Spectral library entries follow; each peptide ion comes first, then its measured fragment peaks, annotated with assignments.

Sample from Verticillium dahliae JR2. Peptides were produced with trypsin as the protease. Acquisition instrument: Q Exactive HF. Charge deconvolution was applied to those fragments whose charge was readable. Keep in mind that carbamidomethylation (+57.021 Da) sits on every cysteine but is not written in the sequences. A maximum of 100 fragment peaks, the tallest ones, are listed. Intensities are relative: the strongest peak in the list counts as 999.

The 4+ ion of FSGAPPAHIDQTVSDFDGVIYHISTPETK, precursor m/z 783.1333
215.139 -> 35
216.098 -> 122 (int. SGA)
217.098 -> 221 (b2-18)
222.842 -> 41
226.118 -> 29 (int. GAP)
227.103 -> 37 (int. PE)
229.119 -> 26 (y4-17^2+)
230.150 -> 85 (y2-18)
235.107 -> 320 (b2)
240.135 -> 151
243.134 -> 139
248.161 -> 454 (y2)
258.144 -> 110
260.195 -> 105
265.153 -> 234
274.119 -> 999 (b3-18)
292.129 -> 461 (b3)
301.128 -> 89 (int. YH)
314.172 -> 35
318.145 -> 27
320.123 -> 35 (int. FDG)
327.129 -> 33
328.149 -> 83 (int. TPE)
335.172 -> 329 (a4)
357.213 -> 32
363.167 -> 167 (b4)
371.229 -> 36
403.211 -> 63 (int. PPAH)
414.213 -> 95 (int. IYH)
435.152 -> 28 (int. DFDG)
441.194 -> 26
465.160 -> 26 (int. SDFD)
474.255 -> 519 (y4)
477.237 -> 44
488.295 -> 37
516.293 -> 37 (int. PPAHI)
522.185 -> 32
529.259 -> 32
538.273 -> 65 (y9^2+)
541.753 -> 25
575.301 -> 87 (y5)
581.280 -> 67
585.299 -> 26
593.253 -> 25
596.268 -> 42
621.248 -> 38
631.317 -> 116 (int. PPAHID)
640.293 -> 36
644.337 -> 37
662.337 -> 471 (y6)
683.384 -> 30
697.371 -> 30
731.385 -> 26
734.338 -> 25
759.374 -> 98
760.362 -> 33
765.386 -> 25
769.337 -> 70
775.419 -> 280 (y7)
776.405 -> 89
804.397 -> 25
840.381 -> 31
842.409 -> 144
860.420 -> 175
862.433 -> 26
882.419 -> 229
904.931 -> 38 (y16^2+)
912.482 -> 379 (y8)
913.473 -> 145
923.453 -> 38
939.479 -> 36
941.478 -> 34
948.457 -> 28
953.454 -> 597
959.486 -> 136
974.483 -> 30
1038.545 -> 32
1066.542 -> 270
1075.540 -> 463 (y9)
1082.506 -> 43
1083.490 -> 32
1087.545 -> 28
1095.573 -> 263
1097.562 -> 40
1161.549 -> 107
1188.621 -> 371 (y10)
1195.581 -> 359
1207.675 -> 26
1208.656 -> 101
1304.638 -> 39 (b13-17)
1305.622 -> 44
1308.647 -> 29
1344.713 -> 173 (y12)
1423.654 -> 71
1459.729 -> 76 (y13)
1480.670 -> 135
1554.266 -> 34
1565.813 -> 248
1692.833 -> 26
1855.868 -> 25
Confidence in the match: 99%

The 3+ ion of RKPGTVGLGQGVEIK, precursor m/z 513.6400
112.716 -> 33
129.102 -> 999 (y1-18)
130.086 -> 137 (y1-17)
136.076 -> 125
143.118 -> 202
147.113 -> 267 (y1)
155.081 -> 35
157.097 -> 57
169.097 -> 48
171.113 -> 56
171.149 -> 36
173.128 -> 50
175.118 -> 75
185.165 -> 43
186.087 -> 182
186.123 -> 56
187.109 -> 43
201.123 -> 37
214.118 -> 56
216.463 -> 34
223.335 -> 45
240.134 -> 48
257.126 -> 38
260.195 -> 210 (y2)
285.203 -> 39 (b2)
286.138 -> 113 (int. GVE)
297.196 -> 62
319.418 -> 33
342.176 -> 60 (int. GQGV)
371.229 -> 77 (y3-18)
385.210 -> 30
389.239 -> 46 (y3)
391.254 -> 40
413.214 -> 57
457.289 -> 41
522.312 -> 65 (b5-18)
528.323 -> 135
545.329 -> 199 (y5)
579.330 -> 51 (y12^2+)
611.399 -> 183
627.307 -> 180
639.375 -> 33
640.379 -> 42
656.378 -> 48
696.410 -> 185 (b7)
713.405 -> 400
730.410 -> 370 (y7)
812.476 -> 105
843.493 -> 52 (y8)
900.505 -> 207
912.526 -> 34
951.378 -> 34
1121.563 -> 34
Confidence in the match: 99%